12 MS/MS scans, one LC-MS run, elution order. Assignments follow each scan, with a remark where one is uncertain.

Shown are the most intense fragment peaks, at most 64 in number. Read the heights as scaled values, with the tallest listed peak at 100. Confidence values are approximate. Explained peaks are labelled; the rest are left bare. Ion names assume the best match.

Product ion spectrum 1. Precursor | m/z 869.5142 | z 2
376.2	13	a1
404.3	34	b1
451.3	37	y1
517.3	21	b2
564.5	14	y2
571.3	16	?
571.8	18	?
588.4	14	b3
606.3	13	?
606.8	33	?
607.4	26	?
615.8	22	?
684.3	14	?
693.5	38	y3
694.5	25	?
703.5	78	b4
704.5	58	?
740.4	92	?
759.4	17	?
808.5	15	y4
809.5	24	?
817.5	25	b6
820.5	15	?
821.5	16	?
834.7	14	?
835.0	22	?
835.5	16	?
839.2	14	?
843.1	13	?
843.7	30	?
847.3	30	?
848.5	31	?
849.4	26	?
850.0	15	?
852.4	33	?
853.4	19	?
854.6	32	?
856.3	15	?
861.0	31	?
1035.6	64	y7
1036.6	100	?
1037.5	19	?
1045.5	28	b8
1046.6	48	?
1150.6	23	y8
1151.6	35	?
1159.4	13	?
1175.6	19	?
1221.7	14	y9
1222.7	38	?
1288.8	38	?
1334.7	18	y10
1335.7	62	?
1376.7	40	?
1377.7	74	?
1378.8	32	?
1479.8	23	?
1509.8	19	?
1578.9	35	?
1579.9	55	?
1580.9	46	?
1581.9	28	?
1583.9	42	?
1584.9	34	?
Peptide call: (+304.21)-VIAN(+0.98)GGIDELK(+304.21)
Assignment confidence: firm

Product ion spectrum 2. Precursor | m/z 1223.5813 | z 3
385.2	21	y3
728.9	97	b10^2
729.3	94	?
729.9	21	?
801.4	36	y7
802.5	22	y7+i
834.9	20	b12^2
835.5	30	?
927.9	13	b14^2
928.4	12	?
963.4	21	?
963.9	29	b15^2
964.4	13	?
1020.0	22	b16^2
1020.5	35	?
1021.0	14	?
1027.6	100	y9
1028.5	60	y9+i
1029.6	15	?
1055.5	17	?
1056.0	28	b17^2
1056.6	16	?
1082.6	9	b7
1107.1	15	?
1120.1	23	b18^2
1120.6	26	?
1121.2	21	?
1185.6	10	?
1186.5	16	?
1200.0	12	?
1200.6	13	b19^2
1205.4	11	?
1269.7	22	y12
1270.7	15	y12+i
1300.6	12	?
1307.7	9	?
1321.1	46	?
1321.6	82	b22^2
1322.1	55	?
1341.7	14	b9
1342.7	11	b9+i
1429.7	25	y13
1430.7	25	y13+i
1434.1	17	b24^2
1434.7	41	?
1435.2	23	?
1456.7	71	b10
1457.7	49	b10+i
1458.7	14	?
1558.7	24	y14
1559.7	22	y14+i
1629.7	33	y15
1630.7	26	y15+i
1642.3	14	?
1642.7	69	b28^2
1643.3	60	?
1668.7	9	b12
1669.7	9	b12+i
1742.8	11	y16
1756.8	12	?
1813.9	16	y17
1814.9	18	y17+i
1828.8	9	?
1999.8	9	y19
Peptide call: (+304.21)-RGAYGSWC(+57.02)VDPDSVALAEC(+57.02)GGQPEPFGDPLR at M+1
Assignment confidence: good

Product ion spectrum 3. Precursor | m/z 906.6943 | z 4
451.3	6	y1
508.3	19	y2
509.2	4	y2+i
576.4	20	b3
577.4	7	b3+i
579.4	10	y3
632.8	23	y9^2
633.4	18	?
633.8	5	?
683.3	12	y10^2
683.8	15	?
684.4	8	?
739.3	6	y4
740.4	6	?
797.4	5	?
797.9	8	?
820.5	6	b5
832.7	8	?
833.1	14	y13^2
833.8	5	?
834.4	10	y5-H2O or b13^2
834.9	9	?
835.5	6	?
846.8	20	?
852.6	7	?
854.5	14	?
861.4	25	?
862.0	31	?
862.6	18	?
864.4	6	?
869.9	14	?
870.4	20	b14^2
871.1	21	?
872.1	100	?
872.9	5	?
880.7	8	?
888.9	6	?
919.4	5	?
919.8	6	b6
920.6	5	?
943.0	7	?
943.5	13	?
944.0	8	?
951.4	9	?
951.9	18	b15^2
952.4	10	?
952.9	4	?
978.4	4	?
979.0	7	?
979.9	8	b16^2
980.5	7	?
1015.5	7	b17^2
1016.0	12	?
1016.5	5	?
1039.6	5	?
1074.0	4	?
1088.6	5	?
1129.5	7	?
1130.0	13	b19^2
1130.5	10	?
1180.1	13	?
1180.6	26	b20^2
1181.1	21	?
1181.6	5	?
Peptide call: (+304.21)-ATVPFVSDADC(+57.02)EAAYGADLTPGEELC(+57.02)AGK(+304.21) at M+1
Assignment confidence: firm

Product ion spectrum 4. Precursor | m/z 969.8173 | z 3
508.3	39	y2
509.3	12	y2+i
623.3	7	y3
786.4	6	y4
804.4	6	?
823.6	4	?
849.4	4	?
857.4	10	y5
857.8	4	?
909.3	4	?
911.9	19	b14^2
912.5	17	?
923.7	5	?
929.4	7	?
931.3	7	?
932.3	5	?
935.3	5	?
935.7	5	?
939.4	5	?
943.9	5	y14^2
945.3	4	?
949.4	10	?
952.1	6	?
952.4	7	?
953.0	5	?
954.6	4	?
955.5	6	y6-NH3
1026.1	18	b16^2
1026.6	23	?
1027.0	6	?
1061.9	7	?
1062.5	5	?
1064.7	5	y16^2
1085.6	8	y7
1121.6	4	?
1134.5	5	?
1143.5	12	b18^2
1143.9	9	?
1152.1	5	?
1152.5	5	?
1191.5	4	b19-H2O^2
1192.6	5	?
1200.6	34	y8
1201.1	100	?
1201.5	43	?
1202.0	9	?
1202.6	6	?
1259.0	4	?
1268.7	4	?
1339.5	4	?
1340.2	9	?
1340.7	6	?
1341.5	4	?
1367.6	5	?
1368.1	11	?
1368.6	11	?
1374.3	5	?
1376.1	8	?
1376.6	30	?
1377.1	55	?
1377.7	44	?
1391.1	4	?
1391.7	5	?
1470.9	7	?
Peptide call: (+304.21)-SLTSSIQVFSDDTDLDAYDGK(+304.21) with a sodium ion in place of a proton (+21.982 Da) (unlocalised)
Assignment confidence: good

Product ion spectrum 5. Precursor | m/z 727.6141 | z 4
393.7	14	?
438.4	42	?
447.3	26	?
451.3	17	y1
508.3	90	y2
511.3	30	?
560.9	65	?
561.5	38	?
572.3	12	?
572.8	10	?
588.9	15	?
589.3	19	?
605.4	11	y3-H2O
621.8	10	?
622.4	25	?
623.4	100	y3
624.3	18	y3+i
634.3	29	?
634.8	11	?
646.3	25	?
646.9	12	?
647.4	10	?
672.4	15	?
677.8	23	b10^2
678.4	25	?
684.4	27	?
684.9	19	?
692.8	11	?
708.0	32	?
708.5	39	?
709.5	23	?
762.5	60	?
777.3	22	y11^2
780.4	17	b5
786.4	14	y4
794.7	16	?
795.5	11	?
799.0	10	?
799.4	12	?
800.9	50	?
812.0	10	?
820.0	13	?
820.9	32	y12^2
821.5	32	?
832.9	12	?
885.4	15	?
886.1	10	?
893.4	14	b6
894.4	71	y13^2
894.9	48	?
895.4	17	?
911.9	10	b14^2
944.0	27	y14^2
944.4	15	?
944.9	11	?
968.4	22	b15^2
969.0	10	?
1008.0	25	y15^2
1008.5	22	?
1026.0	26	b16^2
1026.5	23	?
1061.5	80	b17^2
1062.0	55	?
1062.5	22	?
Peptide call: (+304.21)-SLTSSIQVFSDDTDLDAYDGK(+304.21), carrying a sodium ion in place of a proton (+21.982 Da) at an undetermined site
Assignment confidence: good

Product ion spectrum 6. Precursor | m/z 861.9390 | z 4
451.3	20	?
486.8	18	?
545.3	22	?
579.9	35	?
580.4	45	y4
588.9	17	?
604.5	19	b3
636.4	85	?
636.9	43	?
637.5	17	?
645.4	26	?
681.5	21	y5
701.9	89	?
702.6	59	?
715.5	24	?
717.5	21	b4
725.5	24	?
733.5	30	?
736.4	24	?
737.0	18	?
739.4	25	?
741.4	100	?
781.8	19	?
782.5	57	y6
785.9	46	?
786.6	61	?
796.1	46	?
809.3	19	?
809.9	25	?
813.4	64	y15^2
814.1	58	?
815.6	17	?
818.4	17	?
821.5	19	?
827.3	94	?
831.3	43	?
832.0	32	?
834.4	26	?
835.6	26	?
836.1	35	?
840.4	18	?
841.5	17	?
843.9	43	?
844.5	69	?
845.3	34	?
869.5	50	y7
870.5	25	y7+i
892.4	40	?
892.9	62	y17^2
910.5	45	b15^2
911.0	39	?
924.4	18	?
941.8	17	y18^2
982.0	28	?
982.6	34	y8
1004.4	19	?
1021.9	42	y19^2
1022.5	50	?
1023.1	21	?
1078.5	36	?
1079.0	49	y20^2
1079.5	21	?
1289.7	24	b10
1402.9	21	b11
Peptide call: (+304.21)-EAVLGSEVSLIC(+57.02)VGTPSEAN(+0.98)GSLSTTYLER
Assignment confidence: fair

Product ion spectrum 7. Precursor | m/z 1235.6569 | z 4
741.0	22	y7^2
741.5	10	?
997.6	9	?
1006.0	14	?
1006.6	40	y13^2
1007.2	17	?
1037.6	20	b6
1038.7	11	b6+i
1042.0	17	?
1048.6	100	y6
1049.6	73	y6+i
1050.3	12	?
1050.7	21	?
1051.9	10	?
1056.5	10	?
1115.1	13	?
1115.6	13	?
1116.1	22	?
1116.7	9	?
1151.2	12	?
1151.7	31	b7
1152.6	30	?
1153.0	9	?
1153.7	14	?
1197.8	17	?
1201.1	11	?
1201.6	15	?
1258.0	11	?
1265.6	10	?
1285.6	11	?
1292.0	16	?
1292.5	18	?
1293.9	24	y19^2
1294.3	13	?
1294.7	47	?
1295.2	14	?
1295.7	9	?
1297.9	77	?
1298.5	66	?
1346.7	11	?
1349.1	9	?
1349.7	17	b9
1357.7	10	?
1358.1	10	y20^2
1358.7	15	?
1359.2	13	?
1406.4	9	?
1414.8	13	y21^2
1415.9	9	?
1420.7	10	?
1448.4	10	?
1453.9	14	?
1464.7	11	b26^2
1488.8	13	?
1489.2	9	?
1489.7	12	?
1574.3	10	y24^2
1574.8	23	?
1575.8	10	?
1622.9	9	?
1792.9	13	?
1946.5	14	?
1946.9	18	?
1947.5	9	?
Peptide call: (+304.21)-DVQLNYNPTGSGAGITAFLQGQTAFAGSDSALK(+304.21)PEEIEK(+304.21) at M+2
Assignment confidence: tentative
Close rivals: (+304.21)-DVQLNYN(+0.98)PTGSGAGITAFLQGQTAFAGSDSALK(+304.21)PEEIEK(+304.21) at M+1 (speculative); (+304.21)-DVQLN(+0.98)YNPTGSGAGITAFLQGQTAFAGSDSALK(+304.21)PEEIEK(+304.21) at M+1 (speculative); (+304.21)-DVQLNYNPTGSGAGITAFLQGQ(+0.98)TAFAGSDSALK(+304.21)PEEIEK(+304.21) at M+1 (speculative)
Deamidation and a 13C precursor both add about 1 Da.

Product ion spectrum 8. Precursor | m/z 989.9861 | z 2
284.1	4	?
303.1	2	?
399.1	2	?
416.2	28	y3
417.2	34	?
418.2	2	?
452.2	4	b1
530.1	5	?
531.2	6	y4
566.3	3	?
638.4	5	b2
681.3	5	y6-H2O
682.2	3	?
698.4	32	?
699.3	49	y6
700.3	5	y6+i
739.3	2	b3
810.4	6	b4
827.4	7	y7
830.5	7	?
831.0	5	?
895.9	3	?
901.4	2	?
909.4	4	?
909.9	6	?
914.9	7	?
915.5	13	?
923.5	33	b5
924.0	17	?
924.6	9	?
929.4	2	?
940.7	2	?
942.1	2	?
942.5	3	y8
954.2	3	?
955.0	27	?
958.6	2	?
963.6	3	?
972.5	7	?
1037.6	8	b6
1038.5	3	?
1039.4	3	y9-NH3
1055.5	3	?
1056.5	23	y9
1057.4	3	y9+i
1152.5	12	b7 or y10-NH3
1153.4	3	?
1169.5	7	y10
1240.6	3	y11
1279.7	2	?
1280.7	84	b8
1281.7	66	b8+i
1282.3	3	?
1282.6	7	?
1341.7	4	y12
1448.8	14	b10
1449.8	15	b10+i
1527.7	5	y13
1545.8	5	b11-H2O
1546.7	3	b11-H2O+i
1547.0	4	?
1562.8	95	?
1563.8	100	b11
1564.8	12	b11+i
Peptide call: (+304.21)-FWTAINDQPAN(+0.98)PWN
Assignment confidence: good

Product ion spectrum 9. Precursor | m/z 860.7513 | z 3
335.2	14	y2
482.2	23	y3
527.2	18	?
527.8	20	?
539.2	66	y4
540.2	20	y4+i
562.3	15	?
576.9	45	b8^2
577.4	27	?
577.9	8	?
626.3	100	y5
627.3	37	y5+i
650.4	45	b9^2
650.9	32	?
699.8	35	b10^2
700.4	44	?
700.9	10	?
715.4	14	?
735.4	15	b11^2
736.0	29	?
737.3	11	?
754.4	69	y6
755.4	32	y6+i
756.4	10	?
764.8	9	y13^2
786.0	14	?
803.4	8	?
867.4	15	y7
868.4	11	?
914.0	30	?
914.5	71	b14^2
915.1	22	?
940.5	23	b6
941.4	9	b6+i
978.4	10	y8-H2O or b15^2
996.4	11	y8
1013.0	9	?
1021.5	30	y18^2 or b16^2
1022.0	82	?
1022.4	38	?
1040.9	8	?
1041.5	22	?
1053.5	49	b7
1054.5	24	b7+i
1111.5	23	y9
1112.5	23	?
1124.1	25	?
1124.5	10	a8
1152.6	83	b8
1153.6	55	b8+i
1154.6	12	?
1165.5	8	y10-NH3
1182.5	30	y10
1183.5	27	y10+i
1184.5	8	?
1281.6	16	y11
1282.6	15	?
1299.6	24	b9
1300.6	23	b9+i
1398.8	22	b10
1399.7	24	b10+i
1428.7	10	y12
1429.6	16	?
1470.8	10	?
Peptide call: (+304.21)-YANDN(+0.98)GIVFVADEIQSGFC(+57.02)R
Assignment confidence: tentative
Close rivals: (+304.21)-YAN(+0.98)DNGIVFVADEIQSGFC(+57.02)R (speculative)
The site of the modification is ambiguous.

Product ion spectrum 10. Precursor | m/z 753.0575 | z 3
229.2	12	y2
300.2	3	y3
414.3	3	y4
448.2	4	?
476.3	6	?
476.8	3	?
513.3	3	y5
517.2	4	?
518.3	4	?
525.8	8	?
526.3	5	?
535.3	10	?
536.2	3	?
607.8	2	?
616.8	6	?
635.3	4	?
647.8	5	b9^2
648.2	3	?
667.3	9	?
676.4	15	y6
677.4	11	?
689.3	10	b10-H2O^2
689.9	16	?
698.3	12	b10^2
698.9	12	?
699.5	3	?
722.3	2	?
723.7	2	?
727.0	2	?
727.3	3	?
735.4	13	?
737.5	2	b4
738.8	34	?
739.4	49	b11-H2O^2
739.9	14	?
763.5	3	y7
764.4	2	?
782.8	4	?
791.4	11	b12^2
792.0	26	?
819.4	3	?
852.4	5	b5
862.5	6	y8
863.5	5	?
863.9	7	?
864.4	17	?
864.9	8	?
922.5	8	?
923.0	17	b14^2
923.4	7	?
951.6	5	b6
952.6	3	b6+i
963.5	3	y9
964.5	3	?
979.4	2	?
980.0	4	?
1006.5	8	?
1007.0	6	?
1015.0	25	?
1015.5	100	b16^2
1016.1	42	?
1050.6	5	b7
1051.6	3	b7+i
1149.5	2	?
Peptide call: (+304.21)-GVFEDVVDETVSYVNAPL
Assignment confidence: good

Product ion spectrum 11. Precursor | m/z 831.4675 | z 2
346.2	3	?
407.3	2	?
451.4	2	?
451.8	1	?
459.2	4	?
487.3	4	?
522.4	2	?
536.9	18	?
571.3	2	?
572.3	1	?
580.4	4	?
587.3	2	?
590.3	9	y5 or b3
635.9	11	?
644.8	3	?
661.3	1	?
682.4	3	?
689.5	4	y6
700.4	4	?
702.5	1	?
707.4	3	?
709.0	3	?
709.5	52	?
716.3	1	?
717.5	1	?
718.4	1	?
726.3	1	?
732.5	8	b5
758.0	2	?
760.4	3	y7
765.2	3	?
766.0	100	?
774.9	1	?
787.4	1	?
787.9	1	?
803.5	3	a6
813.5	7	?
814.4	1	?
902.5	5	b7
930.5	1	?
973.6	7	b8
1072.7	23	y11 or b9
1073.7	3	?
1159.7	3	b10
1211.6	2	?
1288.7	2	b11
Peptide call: (+304.21)-GIDAAVAAVSEELL
Assignment confidence: good

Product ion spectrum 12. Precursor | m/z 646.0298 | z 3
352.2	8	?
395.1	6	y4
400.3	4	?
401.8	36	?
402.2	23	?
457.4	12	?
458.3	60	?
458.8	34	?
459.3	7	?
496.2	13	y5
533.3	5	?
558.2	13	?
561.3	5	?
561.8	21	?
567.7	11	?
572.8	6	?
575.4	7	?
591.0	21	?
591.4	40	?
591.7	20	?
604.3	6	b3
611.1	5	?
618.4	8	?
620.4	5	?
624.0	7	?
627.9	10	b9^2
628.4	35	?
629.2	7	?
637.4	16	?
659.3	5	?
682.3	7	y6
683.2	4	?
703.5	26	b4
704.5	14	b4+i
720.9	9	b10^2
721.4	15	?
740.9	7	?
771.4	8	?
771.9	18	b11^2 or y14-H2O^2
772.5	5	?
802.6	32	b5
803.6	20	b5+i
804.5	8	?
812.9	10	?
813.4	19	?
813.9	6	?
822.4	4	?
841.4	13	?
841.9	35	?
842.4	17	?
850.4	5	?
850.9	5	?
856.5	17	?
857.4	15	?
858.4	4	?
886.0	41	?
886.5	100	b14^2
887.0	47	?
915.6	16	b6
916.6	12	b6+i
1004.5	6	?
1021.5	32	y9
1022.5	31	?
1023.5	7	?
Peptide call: (+304.21)-ADLVVLPELWTTGAF
Assignment confidence: good

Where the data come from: The sample derives from Streptomyces formicae. Recorded for this sample: material: whole-cell biomass; medium: SFM agar; time: 5 days growth. The peptides result from digestion with trypsin. Fragment spectra were generated by CID and measured on Orbitrap Eclipse. Fragment m/z values are accurate only to about 0.5.